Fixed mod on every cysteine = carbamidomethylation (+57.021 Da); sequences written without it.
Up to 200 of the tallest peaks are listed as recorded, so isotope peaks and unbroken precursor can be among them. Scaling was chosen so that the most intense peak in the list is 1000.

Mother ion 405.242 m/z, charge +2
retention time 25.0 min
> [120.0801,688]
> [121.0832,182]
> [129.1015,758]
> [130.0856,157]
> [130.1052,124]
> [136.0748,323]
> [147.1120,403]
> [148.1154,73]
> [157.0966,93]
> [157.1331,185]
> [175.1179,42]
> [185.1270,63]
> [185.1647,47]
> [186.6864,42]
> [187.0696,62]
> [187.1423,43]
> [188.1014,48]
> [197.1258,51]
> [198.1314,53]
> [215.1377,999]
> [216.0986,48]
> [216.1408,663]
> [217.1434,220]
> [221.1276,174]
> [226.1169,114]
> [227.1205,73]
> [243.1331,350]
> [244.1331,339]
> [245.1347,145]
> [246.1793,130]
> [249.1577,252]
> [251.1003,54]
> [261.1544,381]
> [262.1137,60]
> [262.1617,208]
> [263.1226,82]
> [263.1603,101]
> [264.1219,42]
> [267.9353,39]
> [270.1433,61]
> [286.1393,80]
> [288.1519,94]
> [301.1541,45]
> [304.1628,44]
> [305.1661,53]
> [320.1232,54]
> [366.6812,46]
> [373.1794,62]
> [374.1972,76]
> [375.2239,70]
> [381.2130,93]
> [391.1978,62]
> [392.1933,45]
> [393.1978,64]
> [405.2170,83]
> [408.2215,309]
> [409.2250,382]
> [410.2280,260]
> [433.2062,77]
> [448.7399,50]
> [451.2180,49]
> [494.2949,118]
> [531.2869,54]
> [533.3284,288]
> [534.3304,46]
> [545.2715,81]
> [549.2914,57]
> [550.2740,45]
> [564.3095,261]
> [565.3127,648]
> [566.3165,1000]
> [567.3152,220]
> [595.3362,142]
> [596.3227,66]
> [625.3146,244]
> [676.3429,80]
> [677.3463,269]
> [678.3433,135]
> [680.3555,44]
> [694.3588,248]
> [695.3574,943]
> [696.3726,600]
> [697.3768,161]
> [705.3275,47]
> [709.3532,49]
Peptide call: IYSSLVK [85%]; none of these [15%]
PTMs: none
Molecular formula: C38H64N8O11
Calculated mass: 808.4695 Da
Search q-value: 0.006
Protein: Structural maintenance of chromosomes protein 5 (smc-5, Q18237)
Protein positions: 815-821
Organism: Caenorhabditis elegans
Neutral mass: 808.469 Da
Order not fixed by the main ion series: I1-Y2
Annotation: 129.10 y_1-18, 130.09 y_1-17, 130.11 y_1-18 isotope, 136.07 immonium Y, 147.11 y_1, 148.12 y_1 isotope, 215.14 y_4-17^2, 246.18 y_2, 249.16 a_2, 433.21 b_4-18, 451.22 b_4, 533.33 y_5, 534.33 y_5 isotope, 564.31 b_5

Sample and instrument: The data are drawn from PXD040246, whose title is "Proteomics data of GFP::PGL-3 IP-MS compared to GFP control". The specimen is from Caenorhabditis elegans. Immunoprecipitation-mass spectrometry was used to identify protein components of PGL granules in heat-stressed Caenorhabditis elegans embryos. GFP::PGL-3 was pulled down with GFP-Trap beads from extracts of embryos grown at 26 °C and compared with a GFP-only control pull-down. Conditions of this sample: material: embryos; treatment: heat stress (26 °C); extract: GFP-Trap immunoprecipitation. Digested with trypsin. The instrument was Orbitrap Exploris 480, and the fragmentation method was HCD.